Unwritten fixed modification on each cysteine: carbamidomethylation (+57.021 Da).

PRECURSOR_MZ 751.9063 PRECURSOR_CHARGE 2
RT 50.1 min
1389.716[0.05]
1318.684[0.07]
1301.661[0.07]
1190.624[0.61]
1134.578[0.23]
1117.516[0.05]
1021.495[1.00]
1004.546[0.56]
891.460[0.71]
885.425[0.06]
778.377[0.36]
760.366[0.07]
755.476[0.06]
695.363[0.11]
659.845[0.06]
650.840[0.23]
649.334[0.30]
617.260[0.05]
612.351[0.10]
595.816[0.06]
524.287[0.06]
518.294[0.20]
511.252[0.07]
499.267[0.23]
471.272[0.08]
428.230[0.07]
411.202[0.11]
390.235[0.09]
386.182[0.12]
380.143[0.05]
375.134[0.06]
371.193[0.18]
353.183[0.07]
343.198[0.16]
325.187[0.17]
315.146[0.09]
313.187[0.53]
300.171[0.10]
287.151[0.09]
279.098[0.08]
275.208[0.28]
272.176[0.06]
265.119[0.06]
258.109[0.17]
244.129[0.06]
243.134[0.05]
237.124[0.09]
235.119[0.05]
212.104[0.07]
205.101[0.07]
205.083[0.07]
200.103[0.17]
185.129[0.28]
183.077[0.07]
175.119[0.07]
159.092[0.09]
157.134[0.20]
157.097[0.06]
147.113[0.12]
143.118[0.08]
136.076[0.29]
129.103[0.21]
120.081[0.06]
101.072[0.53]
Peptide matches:
  IAQWLLEMGADKK: firm
Chemical formula: C68H111N17O19S
Calculated monoisotopic mass: 1501.7963 Da
Mass error: +1.2 ppm
Share of listed intensity explained: 66%
Bond coverage: 11 of 12
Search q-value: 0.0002
Protein: Myotrophin-like (LOC116307112, A0A6P8J7P5)
Precursor neutral mass: 1501.798 Da
Peak identities:
101.072 imm(Q)
129.103 y1-H2O
147.113 y1
157.134 a2
159.092 imm(W)
185.129 b2
200.103 internal AQ
243.134 internal LE
244.129 internal DK
272.176 internal WL-CO
275.208 y2
287.151 internal QW-CO
300.171 internal WL
313.187 b3
315.146 internal QW
375.134 internal MGAD
386.182 internal AQW
390.235 y3
428.230 internal QWL
471.272 a4
499.267 b4
518.294 y5
595.816 y10++
612.351 b5
649.334 y6
650.840 y11-H2O++
659.845 y11++
695.363 y12++
760.366 y7-H2O
778.377 y7
891.460 y8
1004.546 y9
1190.624 y10
1301.661 y11-NH3
1318.684 y11
1389.716 y12
Probably co-isolated: EAGIIPSQIYEER [z=2] - y1 175.119, b3 258.109, b4 371.193, y8 1021.495, y9 1134.578

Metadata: Sample source (organism): Actinia fragacea. Recorded for this sample: extract: SDT buffer protein extract, trypsin digest. The digestion used trypsin. Acquisition: HCD on Q Exactive HF.